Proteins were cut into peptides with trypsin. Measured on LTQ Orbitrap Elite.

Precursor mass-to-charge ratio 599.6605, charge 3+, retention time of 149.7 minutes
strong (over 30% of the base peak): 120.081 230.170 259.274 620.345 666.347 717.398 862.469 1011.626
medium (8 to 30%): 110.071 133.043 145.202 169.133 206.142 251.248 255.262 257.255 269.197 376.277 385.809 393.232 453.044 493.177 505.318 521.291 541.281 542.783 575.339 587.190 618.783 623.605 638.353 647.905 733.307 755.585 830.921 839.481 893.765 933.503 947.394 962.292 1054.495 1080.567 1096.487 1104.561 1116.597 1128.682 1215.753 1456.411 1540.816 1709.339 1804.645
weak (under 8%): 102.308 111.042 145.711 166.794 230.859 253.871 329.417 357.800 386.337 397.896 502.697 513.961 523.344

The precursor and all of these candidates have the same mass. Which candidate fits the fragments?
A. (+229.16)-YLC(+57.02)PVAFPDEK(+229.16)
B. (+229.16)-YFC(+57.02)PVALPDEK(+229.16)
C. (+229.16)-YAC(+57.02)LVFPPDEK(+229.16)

Answer: A

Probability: 0.99
Marked peaks: 376.277 (y1), 505.318 (y2), 620.345 (y3), 717.398 (y4), 393.232 (b1), 666.347 (b3), 862.469 (b5), 933.503 (b6), 1080.567 (b7), 638.353 (a3), 120.081 (imm F), 133.043 (imm C(cam)), 230.170 (tag ion)